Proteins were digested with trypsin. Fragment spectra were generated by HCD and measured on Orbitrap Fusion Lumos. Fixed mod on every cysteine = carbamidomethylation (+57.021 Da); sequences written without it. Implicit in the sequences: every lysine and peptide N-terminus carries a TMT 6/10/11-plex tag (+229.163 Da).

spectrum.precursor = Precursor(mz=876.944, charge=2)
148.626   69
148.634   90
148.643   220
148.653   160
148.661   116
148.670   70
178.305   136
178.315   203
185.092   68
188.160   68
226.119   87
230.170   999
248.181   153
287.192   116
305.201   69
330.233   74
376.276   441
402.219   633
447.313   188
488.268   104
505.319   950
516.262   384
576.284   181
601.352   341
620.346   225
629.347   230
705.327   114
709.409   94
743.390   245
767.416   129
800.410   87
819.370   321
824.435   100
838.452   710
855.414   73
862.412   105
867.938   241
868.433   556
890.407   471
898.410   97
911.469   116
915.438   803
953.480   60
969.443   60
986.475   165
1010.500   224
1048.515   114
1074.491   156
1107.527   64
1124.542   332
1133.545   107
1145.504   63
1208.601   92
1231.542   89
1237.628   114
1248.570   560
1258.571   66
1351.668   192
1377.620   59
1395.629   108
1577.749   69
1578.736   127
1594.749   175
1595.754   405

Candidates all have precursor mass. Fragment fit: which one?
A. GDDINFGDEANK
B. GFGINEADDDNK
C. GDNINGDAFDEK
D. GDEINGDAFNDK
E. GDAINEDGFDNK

Choose C, GDNINGDAFDEK.

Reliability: very high, 99%
Ion assignments:
376.276	y1+ +K
505.319	y2+ +E
620.346	y3+ +D
767.416	y4+ +F
838.452	y5+ +A
953.480	y6+ +D
1010.500	y7+ +G
1124.542	y8+ +N
1237.628	y9+ +I
1351.668	y10+ +N
287.192	b1+ +G
402.219	b2+ +D
516.262	b3+ +N
629.347	b4+ +I
743.390	b5+ +N
800.410	b6+ +G
915.438	b7+ +D
986.475	b8+ +A
1133.545	b9+ +F
1248.570	b10+ +D
1377.620	b11+ +E
1107.527	y8-NH3+
898.410	b7-NH3+
969.443	b8-NH3+
1231.542	b10-NH3+
488.268	a3+
601.352	a4+
867.938	p-H2O++
868.433	p-NH3++
230.170	tag ion